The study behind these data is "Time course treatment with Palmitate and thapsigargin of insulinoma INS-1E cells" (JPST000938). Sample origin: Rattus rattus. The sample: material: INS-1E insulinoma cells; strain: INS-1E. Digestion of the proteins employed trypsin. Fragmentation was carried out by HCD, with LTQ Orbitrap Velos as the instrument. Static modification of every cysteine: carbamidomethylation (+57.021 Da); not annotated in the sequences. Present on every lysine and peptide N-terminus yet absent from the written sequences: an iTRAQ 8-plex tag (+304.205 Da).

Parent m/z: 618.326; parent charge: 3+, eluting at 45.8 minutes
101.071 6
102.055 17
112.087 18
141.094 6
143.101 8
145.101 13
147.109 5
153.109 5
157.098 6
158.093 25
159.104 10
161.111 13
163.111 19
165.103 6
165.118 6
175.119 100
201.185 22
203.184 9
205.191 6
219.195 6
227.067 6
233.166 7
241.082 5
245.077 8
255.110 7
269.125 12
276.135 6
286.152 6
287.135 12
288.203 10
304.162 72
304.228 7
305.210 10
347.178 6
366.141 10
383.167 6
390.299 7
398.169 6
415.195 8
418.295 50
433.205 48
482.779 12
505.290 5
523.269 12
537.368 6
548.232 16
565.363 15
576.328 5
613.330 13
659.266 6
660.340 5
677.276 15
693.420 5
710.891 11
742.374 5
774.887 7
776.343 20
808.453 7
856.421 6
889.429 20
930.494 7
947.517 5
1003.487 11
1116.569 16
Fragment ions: 101.071: imm(Q) | 102.055: imm(E) | 112.087: imm(R-NH3) | 158.093: y1-NH3 | 175.119: y1 | 227.067: int(ED-H2O) | 245.077: int(ED) | 276.135: int(FQ) | 286.152: y2-H2O | 287.135: y2-NH3 | 304.162: y2 | 305.210: tag ion | 390.299: a1 | 415.195: y3-H2O | 418.295: b1 | 433.205: y3 | 482.779: b5²⁺ | 523.269: y8²⁺ | 537.368: a2 | 548.232: y4 | 565.363: b2 | 659.266: y5-H2O | 677.276: y5 | 693.420: b3 | 710.891: b9²⁺ | 776.343: y6 | 808.453: b4 | 889.429: y7 | 947.517: b5-NH3
First choice: LFQDRLVEDEER
Confidence: 99%
PTMs: only the fixed ones
Elemental formula: C73[13C]7H129N22[15N]O27
Calculated mass: 1851.9633 Da
Bond coverage: 11 of 11
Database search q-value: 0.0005
Stretches of unproven order: none